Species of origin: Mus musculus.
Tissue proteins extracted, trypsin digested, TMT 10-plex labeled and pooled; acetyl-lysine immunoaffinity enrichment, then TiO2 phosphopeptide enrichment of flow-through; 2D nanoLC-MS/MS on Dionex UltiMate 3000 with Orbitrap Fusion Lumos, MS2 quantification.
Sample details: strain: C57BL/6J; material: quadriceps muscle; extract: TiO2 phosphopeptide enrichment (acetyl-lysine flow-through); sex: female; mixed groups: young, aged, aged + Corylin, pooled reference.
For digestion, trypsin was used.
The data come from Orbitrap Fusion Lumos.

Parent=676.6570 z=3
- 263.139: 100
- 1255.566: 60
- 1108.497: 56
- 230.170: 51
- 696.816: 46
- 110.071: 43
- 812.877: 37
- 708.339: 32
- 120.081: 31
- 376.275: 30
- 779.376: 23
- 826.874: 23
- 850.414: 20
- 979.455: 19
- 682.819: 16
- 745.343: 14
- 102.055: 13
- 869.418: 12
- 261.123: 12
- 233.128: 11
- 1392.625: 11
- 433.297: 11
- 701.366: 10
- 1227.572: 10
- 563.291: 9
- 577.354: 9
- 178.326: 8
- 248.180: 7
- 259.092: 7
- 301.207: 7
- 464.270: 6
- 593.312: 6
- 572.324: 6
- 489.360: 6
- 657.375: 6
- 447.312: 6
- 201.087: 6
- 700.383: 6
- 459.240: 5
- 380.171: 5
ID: (+229.16)-AYEDAAEEFHPYIPF
Estimated confidence: near certain, 99%
Formula: C94[13C]4H131N18[15N]O28
Peptide ends: one end was not made by the enzyme
Assignments: y2 263.139, b9 1255.566, b8 1108.497, whole tag 230.170, b10++ 696.816, imm H 110.071, b4 708.339, imm F 120.081, b5 779.376, b12++ 826.874, b6 850.414, b7 979.455, b11++ 745.343, imm E 102.055, int. PY 261.123, int. PY-CO 233.128, b10 1392.625, a9 1227.572, int. EE 259.092, b1 301.207, b2 464.270, b3 593.312, int. AE 201.087